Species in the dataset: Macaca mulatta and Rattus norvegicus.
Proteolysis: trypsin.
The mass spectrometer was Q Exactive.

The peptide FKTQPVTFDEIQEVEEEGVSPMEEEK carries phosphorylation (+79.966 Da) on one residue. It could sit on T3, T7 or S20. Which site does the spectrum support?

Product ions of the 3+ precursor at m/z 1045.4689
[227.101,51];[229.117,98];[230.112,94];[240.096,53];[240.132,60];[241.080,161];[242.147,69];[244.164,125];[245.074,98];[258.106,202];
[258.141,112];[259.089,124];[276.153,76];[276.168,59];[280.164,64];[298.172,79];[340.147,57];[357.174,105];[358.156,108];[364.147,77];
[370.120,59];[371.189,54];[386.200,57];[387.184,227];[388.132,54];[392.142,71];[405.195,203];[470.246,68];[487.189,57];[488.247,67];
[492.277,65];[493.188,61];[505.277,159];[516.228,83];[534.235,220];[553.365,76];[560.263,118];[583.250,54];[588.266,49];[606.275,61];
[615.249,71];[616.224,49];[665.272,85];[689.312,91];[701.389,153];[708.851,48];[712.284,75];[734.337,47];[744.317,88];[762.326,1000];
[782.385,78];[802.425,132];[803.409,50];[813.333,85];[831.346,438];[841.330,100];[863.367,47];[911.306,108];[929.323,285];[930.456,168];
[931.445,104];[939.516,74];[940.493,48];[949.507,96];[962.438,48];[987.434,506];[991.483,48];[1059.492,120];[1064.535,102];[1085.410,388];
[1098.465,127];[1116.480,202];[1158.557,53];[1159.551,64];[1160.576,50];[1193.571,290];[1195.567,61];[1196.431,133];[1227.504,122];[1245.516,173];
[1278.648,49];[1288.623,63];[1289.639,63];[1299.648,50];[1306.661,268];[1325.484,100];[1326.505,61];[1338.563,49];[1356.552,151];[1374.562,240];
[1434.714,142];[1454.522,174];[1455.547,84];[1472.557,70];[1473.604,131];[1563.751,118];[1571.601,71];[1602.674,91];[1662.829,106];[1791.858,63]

Looking at y7 at 929.323, y9 at 1085.410 and b10 at 1193.571, the match is with S20, not with T7. The assignment to S20 agrees with y7 at 929.323, y9 at 1085.410 and b10 at 1193.571, while the assignment to T3 does not. The site is S20, that is, FKTQPVTFDEIQEVEEEGVS[Phospho]PMEEEK.

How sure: confident, 99%
Annotation: 229.12 (int. EV); 230.11 (int. TQ); 240.10 (int. QE-H2O); 241.08 (int. EE-H2O); 242.15 (int. IQ); 245.07 (int. DE); 258.11 (int. QE); 258.14 (y2-H2O); 259.09 (int. EE); 276.15 (y2); 276.17 (b2); 280.16 (int. PVT-H2O); 298.17 (int. PVT); 340.15 (int. DEI-H2O); 357.17 (int. QEV); 358.16 (int. DEI); 364.15 (int. TFD); 370.12 (int. EEE-H2O); 371.19 (int. EIQ); 387.18 (y3-H2O); 388.13 (int. EEE); 392.14 (int. FDE); 405.20 (y3); 488.25 (b4-NH3); 493.19 (int. TFDE); 505.28 (b4); 516.23 (y4-H2O); 534.24 (y4); 560.26 (int. PVTFD); 616.22 (int. PMEEE); 665.27 (y5); 689.31 (int. PVTFDE); 701.39 (b6); 708.85 (b12-H2O++); 744.32 (y6-H2O); 762.33 (y6); 782.39 (b13++); 831.35 (y7-H3PO4); 911.31 (y7-H2O); 929.32 (y7); 949.51 (b8); 987.43 (y9-H3PO4); 1064.54 (b9); 1085.41 (y9); 1116.48 (y10-H3PO4); 1193.57 (b10); 1196.43 (y10-H2O); 1245.52 (y11-H3PO4); 1289.64 (b11-NH3); 1306.66 (b11); 1325.48 (y11-H2O); 1374.56 (y12-H3PO4); 1434.71 (b12); 1454.52 (y12-H2O); 1472.56 (y12); 1563.75 (b13); 1571.60 (y13); 1602.67 (y14-H3PO4); 1662.83 (b14); 1791.86 (b15)